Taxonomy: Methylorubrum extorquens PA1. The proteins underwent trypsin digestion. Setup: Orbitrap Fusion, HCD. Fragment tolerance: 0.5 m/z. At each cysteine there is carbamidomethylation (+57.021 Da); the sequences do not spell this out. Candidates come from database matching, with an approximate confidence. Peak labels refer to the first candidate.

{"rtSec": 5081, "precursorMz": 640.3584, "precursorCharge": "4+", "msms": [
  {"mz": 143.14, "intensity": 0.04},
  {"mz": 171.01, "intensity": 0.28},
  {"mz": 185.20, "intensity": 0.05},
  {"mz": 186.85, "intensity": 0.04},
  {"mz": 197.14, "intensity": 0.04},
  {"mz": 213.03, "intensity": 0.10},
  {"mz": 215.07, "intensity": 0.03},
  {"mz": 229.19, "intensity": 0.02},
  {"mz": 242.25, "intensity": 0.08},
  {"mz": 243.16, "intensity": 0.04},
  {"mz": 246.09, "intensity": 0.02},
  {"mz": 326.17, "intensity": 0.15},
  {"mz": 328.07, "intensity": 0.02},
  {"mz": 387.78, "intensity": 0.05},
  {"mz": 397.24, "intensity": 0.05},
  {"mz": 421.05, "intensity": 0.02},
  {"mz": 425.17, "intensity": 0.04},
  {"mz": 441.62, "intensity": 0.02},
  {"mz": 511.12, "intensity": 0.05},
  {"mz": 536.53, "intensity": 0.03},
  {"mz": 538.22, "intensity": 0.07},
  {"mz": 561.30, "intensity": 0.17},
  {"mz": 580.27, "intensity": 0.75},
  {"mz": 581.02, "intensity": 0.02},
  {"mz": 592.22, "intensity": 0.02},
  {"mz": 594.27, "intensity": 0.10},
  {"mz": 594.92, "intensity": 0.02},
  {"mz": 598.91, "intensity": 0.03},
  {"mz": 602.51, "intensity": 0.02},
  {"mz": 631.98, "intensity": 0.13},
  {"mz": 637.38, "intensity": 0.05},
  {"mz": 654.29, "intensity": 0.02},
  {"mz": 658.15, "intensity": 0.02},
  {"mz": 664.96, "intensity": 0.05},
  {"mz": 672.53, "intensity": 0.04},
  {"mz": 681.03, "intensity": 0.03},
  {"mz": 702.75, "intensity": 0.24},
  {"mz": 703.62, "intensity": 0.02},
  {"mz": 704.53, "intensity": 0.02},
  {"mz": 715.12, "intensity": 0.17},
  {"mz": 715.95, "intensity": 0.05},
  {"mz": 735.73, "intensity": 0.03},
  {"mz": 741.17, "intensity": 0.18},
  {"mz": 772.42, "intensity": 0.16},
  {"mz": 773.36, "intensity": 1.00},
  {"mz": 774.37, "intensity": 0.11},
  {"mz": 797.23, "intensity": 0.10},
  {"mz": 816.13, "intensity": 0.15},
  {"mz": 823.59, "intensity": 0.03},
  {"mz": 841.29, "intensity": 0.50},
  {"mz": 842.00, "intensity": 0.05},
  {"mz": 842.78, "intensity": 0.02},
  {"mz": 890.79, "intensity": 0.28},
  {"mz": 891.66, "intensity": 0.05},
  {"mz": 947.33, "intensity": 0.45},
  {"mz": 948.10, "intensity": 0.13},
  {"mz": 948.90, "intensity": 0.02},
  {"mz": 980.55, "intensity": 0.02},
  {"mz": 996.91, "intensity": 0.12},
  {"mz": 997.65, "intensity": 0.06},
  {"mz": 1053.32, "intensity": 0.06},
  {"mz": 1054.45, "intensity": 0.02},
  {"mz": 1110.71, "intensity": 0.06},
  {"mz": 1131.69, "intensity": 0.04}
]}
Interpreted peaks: 246.09 -> y2 +AR, 672.53 -> y6, 772.42 -> y14^2+, 841.29 -> y15^2+ +H, 561.30 -> y15^3+, 890.79 -> y16^2+ +V, 594.27 -> y16^3+, 947.33 -> y17^2+ +L, 631.98 -> y17^3+, 996.91 -> y18^2+ +V, 1053.32 -> y19^2+ +L, 702.75 -> y19^3+, 1110.71 -> y20^2+ +D, 741.17 -> y20^3+, 773.36 -> y21^3+ +P, 816.13 -> y23^3+ +GA, 171.01 -> b2 +LG, 242.25 -> b3 +A, 229.19 -> y2-NH3, 997.65 -> b10-H2O, 143.14 -> a2, 715.12 -> y13^2+ or b14^2+
Assignment: LGAPDLVLVHDAARPFVDEALIAR (almost certain)
Modified residues: none
Formula: C116H188N32O33
Theoretical neutral mass: 2557.4017 Da
Error: +1.1 ppm
Cleavages seen: 12 of 23
Protein: Bifunctional enzyme IspD/IspF (ispDF, A0AAX3WBI1)